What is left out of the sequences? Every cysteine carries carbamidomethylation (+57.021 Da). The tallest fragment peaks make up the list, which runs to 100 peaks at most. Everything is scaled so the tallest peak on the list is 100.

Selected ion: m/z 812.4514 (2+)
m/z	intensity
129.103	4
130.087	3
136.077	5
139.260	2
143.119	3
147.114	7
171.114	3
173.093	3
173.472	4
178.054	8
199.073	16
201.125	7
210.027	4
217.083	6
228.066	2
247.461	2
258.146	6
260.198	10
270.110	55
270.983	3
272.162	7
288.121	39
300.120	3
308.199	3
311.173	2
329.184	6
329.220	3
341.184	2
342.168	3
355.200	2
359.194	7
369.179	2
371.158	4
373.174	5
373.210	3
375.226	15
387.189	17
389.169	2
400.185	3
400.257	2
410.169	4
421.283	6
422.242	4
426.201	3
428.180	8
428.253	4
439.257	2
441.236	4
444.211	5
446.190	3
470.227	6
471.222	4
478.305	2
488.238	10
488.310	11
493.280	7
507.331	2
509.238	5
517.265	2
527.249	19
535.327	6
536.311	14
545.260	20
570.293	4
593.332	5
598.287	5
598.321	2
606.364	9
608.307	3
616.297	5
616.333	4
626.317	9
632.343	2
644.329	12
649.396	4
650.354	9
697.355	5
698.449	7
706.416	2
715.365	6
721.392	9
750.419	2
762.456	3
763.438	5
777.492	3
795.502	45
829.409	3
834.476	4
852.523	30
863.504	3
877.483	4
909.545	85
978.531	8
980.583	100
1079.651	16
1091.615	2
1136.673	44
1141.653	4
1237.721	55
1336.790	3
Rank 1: DTAVTGVAGGPPLIDIK - 0.99
Modified residues: none
Mass error: +0.2 ppm
Bond coverage: 14 of 16
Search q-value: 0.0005
Protein match: Elongation factor G (fusA, Q1Q141)
Protein's organism: Kuenenia stuttgartiensis
Precursor neutral mass: 1622.888 Da
Assignments: y10 at 980.583, y9 at 909.545, y13 at 1237.721, b3-H2O at 270.110, y7 at 795.502, y12 at 1136.673, b3 at 288.121, y8 at 852.523, b6 at 545.260, b6-H2O at 527.249, b4 at 387.189, y11 at 1079.651, b2-H2O at 199.073, y3 at 375.226, int(PPLID) at 536.311, b7 at 644.329, y4 at 488.310, b5 at 488.238, y2 at 260.198, b7-H2O at 626.317, int(TAV) at 272.162, a4 at 359.194, int(VT) at 201.125, y1 at 147.114, y6 at 698.449, int(VTG) at 258.146, b2 at 217.083, int(PPLI) at 421.283, int(AVTG) at 329.184, b8 at 715.365, b5-H2O at 470.227, b8-H2O at 697.355, y1-H2O at 129.103, int(PPLIDI) at 649.396, a7 at 616.333, int(PPL) at 308.199, b10 at 829.409, int(TA) at 173.093, y14 at 1336.790, y7-H2O at 777.492, int(TAVT) at 373.210, y1-NH3 at 130.087, int(AV) at 171.114, int(AV-CO) at 143.119, b4-H2O at 369.179, a6 at 517.265, int(PLID) at 439.257

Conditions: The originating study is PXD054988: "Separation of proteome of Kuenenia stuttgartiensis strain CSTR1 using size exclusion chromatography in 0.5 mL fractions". In terms of species, the sample is from Candidatus Kuenenia stuttgartensis. Sample conditions: run type: fraction series; strain: CSTR1; material: cell extract; extract: size exclusion fraction F17 (0.5 mL); fraction: F17. Peptides were produced with trypsin as the protease. Spectra were acquired by HCD fragmentation; the instrument was Orbitrap Fusion.